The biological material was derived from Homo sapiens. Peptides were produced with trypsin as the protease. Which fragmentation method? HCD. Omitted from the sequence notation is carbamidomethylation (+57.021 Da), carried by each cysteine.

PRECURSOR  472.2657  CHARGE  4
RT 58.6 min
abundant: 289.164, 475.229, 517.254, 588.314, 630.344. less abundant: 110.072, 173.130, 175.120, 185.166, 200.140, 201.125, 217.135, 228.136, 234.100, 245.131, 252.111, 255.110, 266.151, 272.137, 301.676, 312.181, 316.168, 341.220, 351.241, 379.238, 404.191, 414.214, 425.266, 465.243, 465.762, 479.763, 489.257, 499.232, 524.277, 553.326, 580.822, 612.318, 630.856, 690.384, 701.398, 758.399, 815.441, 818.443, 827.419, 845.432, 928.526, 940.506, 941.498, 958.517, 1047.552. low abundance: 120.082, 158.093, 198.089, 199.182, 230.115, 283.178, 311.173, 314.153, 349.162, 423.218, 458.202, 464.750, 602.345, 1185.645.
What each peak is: 110.072 [H immonium], 158.093 [y1-NH3], 173.130 [internal SL-CO], 175.120 [y1], 200.140 [internal IN-CO], 201.125 [internal SL], 228.136 [internal IN], 234.100 [b3-H2O], 252.111 [b3], 266.151 [internal PPA], 272.137 [y2-NH3], 289.164 [y2], 341.220 [internal LIN], 349.162 [b4], 379.238 [internal PPAI], 404.191 [y3], 414.214 [b9-H2O++], 423.218 [b9++], 458.202 [y4-NH3], 475.229 [y4], 479.763 [b10++], 489.257 [a6], 517.254 [b6], 588.314 [y5], 602.345 [a7], 630.344 [b7], 701.398 [y6], 758.399 [b8], 815.441 [y7], 827.419 [b9-H2O], 845.432 [b9], 928.526 [y8], 940.506 [b10-H2O], 941.498 [b10-NH3], 958.517 [b10], 1185.645 [b12]
Proposed peptides: {"GGHPPAIQSLINLLADNR": "confident, 99%"}
Monoisotopic mass: 1885.0170 Da
Mass error: +8.8 ppm
From protein: Nuclear receptor coactivator 5 (NCOA5, Q9HCD5)
Residues: 336-353
Protein's organism: Homo sapiens
Order not shown by the fragments: G1-H3, P5-A6
Probable second peptide in the scan: GGSPFAIVITQQHQIHR [z=4] - 312.181 [y2], 425.266 [y3], 553.326 [y4], 690.384 [y5], 818.443 [y6], 1047.552 [y8]